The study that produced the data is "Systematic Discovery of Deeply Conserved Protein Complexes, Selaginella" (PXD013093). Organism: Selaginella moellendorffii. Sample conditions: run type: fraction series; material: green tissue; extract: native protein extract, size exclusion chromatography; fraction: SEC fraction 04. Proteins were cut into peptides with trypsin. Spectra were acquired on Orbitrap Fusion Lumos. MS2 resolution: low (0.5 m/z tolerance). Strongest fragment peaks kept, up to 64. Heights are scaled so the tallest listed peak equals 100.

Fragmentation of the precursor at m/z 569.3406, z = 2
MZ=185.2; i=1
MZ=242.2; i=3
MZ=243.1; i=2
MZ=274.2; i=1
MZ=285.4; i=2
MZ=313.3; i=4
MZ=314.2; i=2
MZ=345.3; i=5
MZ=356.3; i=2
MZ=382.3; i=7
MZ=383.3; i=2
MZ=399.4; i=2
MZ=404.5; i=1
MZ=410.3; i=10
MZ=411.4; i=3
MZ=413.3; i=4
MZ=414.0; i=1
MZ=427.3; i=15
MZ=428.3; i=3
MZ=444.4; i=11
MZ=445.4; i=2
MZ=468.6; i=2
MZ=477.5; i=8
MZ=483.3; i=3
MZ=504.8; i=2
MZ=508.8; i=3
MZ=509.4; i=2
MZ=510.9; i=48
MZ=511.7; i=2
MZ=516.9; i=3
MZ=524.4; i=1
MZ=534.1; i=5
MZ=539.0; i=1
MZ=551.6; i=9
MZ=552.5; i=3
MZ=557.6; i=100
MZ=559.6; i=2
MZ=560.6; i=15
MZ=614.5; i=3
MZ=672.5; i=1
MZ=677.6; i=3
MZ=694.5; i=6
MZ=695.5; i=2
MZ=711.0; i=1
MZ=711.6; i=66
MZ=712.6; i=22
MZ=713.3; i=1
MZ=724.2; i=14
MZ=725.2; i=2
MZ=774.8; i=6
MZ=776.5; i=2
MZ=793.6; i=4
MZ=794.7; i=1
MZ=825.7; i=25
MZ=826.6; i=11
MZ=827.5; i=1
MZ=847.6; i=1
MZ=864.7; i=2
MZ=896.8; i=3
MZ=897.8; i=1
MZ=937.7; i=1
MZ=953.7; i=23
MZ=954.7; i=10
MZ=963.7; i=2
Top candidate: ALGANPGIVAVR
Posterior probability: 0.99
Other candidates: none
Theoretical neutral mass: 1136.6666 Da | Backbone bonds with an ion: 10 of 11 | Protein match: Cytochrome b-c1 complex subunit 8 (SELMODRAFT_270776, D8RE33) | Location: 7-18 | Protein's organism: Selaginella moellendorffii | Neutral mass: 1136.667 Da
Fragment matches:
345.3 y3
444.4 y4
557.6 y5
614.5 y6
711.6 y7
825.7 y8
896.8 y9
953.7 y10
477.5 y10^2+
534.1 y11^2+
242.2 b3
313.3 b4
427.3 b5
793.6 b9
963.7 b11
410.3 b5-NH3
677.6 b8-NH3
776.5 b9-NH3
285.4 a4
560.6 parent-H2O^2+
411.4 b5-NH3 isotope
428.3 b5 isotope
445.4 y4 isotope
712.6 y7 isotope
794.7 b9 isotope
826.6 y8 isotope
897.8 y9 isotope
954.7 y10 isotope